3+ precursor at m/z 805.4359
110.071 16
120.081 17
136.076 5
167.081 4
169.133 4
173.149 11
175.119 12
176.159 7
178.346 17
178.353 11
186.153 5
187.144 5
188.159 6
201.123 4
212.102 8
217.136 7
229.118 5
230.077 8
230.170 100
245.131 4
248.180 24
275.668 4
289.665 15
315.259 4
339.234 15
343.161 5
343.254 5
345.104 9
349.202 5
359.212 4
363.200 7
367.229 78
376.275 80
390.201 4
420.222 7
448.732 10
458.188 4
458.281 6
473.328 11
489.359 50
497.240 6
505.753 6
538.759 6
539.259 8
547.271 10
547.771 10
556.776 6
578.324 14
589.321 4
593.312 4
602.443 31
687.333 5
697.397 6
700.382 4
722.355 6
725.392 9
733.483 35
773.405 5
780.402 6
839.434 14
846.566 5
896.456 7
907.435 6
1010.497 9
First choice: [+229.1629]-HPNFNGNTLDNDIMLIK[+229.1629] (prob. 99%)
Error: +1.2 ppm; Cleavages seen: 11 of 16; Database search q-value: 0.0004; Source protein: Trypsin (P00761); Location: 81-97; Order not fixed by the main ion series: P2-N3, T8-D12
Annotation: 376.275 (y1) | 489.359 (y2) | 602.443 (y3) | 733.483 (y4) | 846.566 (y5) | 367.229 (b1) | 578.324 (b3) | 289.665 (b3++) | 725.392 (b4) | 363.200 (b4++) | 839.434 (b5) | 420.222 (b5++) | 896.456 (b6) | 448.732 (b6++) | 1010.497 (b7) | 505.753 (b7++) | 497.240 (b7-NH3++) | 547.271 (b8-H2O++) | 339.234 (a1) | 697.397 (a4) | 201.123 (int LD-CO) | 212.102 (int PN) | 217.136 (int IM-CO) | 229.118 (int LD) | 230.077 (int DN) | 245.131 (int IM) | 343.161 (int LDN) | 345.104 (int DND) | 458.188 (int LDND) | 110.071 (immonium H) | 120.081 (immonium F) | 230.170 (tag ion) | 547.771 (b8-H2O++ isotope)

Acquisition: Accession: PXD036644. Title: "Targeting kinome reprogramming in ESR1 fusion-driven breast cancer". Organisms in this study: Homo sapiens and Mus musculus. The sample: material: patient-derived xenograft tumor; clinical group: ER-positive breast cancer; fraction: 05. Proteolytic enzyme: trypsin. MS2 spectra: HCD, acquired on LTQ Orbitrap.